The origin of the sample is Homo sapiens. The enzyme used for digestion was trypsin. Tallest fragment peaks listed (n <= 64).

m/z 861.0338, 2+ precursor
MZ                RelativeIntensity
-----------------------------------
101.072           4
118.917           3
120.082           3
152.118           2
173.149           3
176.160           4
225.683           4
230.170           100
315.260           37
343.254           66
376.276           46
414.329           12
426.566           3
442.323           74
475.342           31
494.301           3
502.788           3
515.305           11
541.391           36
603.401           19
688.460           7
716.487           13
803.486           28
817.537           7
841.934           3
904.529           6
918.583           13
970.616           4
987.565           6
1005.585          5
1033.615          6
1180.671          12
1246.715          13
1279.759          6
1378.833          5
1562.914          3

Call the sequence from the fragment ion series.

Precursor at m/z 861.0338 and 2+, hence neutral mass 1720.053 Da.

y ions read from the C-terminal end; the starting point is water plus a proton (19.018):
y1 376.276: +357.258 = K(+229.16)
y2 475.342: +99.066 = V
y3 603.401: +128.059 = Q
y4 716.487: +113.086 = L/I
y5 817.537: +101.050 = T
y6 918.583: +101.046 = T
y7 1033.615: +115.032 = D
y8 1180.671: +147.056 = F
y9 1279.759: +99.088 = V
y10 1378.833: +99.074 = V
MH+ minus the last y ion: 342.23 = L/I with the terminal +229.16

b series, N-terminal residue first, counted from a proton (1.007):
b1 343.254: +342.247 = L/I with the terminal +229.16
b2 442.323: +99.069 = V
b3 541.391: +99.068 = V
b4 688.460: +147.069 = F
b5 803.486: +115.026 = D
b6 904.529: +101.043 = T
b7 1005.585: +101.056 = T
b9 1246.715: +241.130 = a gap (could be L/I + Q, in either order)
Final b -> MH+ less water: 456.33 = a gap (could be K(+229.16) + V, in either order)

Matched peptide: [TMT6plex]-LVVFDTTLQVK[TMT6plex]. Calculated mass: 1720.054 Da. The mass differences alone cannot distinguish L from I.

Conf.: 99%
Assignments: 101.07: immonium Q, 120.08: immonium F, 230.17: intact tag, 315.26: a1, 343.25: b1, 376.28: y1, 414.33: a2, 442.32: b2, 475.34: y2, 541.39: b3, 603.40: y3, 688.46: b4, 716.49: y4, 803.49: b5, 817.54: y5, 904.53: b6, 918.58: y6, 987.57: b7-18, 1005.59: b7, 1033.62: y7, 1180.67: y8, 1246.72: b9, 1279.76: y9, 1378.83: y10